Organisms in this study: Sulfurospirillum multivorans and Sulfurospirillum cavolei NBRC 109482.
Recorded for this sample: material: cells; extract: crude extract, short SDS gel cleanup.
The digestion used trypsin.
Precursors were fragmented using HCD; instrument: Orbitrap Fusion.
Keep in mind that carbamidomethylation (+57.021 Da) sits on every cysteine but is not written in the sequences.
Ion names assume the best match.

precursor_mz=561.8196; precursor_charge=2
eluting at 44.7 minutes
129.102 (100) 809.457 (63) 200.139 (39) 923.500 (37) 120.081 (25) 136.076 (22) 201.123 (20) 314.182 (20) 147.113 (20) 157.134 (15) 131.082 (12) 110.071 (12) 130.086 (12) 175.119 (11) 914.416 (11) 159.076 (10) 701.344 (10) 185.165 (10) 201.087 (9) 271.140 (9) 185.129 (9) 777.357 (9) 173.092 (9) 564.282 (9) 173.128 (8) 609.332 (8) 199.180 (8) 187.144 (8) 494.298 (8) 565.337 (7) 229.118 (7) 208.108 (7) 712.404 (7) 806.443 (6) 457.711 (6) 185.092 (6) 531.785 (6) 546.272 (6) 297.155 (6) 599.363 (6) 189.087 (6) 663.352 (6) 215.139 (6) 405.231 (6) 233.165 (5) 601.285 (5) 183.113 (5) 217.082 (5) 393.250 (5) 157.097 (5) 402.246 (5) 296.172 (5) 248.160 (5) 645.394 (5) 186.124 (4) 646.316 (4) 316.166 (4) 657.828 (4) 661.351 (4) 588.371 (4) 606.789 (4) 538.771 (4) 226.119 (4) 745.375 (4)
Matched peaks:
m/z 147.113: y1+
m/z 393.250: y3+
m/z 494.298: y4+
m/z 565.337: y5+
m/z 712.404: y6+
m/z 809.457: y7+
m/z 405.231: y7++
m/z 923.500: y8+
m/z 200.139: b2+
m/z 314.182: b3+
m/z 129.102: y1-H2O+
m/z 130.086: y1-NH3+
m/z 183.113: b2-NH3+
m/z 296.172: b3-H2O+
m/z 297.155: b3-NH3+
m/z 271.140: b5-NH3++
m/z 316.166: int. PFA
m/z 564.282: int. PFATF
m/z 663.352: int. PFATFV
m/z 120.081: imm(F)
Peptide candidates:
  AKNPFATFVK (prob. 99%)
Modifications: none | Formula: C54H83N13O13 | Theoretical neutral mass: 1121.6233 Da | Intensity explained: 54% | Species: Sulfurospirillum multivorans | Observed mass: 1121.625 Da | Residues whose order the peaks leave open: A1-K2, F8-V9
Probable second peptide in the scan: IAPSLSTVHMEDINR (3+), giving y1+ 175.119, b2+ 185.129, y3+ 402.246, y5+ 646.316, y6+ 777.357, y7+ 914.416